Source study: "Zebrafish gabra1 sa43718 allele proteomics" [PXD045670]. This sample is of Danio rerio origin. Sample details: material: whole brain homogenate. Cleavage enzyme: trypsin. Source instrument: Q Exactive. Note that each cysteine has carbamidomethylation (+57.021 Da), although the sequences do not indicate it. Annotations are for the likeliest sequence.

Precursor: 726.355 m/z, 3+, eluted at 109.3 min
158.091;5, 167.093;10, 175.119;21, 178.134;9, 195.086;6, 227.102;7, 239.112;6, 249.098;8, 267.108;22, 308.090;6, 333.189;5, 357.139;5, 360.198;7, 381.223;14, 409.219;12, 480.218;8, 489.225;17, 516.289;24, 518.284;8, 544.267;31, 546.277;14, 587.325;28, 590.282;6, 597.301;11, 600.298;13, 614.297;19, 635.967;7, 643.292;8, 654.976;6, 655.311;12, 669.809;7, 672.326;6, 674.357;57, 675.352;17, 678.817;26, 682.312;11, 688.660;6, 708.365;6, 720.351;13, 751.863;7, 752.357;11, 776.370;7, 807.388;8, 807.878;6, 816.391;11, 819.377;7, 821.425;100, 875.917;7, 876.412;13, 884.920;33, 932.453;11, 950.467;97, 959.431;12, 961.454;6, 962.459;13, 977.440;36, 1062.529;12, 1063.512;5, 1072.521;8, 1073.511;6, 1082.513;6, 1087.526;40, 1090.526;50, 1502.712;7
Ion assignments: y1 +R 175.119, y3 +AN 360.198, y5 +GV 516.289, y6 +A 587.325, y7 +S 674.357, y8 +F 821.425, y9 +E 950.467, y10 +H 1087.526, y10²⁺ 544.267, y14²⁺ 751.863, y15²⁺ +E 816.391, y16²⁺ +H 884.920, y17³⁺ +H 635.967, y18³⁺ +G 654.976, y19³⁺ +T 688.660, b4 409.219, b5 +H 546.277, b7 +ET 776.370, b9 +SN 977.440, b9²⁺ 489.225, b10 +I 1090.526, b11²⁺ +H 614.297, b12²⁺ +E 678.817, b13²⁺ +F 752.357, y1-NH3 158.091, y9-H2O 932.453, y15-H2O²⁺ 807.388, y15-NH3²⁺ 807.878, y16-H2O²⁺ 875.917, y16-NH3²⁺ 876.412, b9-H2O 959.431, b9-H2O²⁺ 480.218, b10-H2O 1072.521, b12-H2O²⁺ 669.809, a4 381.223, a5 518.284, a10 1062.529, prec-H2O³⁺ 720.351, int. GH-CO 167.093, int. GH 195.086, int. HE-CO 239.112, int. HE-H2O 249.098, int. HE 267.108, y18³⁺+i 655.311
Possible sequences:
#1 LTGHHETSNIHEFSAGVANR (very strong)
Calculated monoisotopic mass: 2176.0410 Da
Backbone bonds with an ion: 16 of 19
Measured neutral mass: 2176.043 Da
Order taken from the database: S8-N9, G16-V17, A18-N19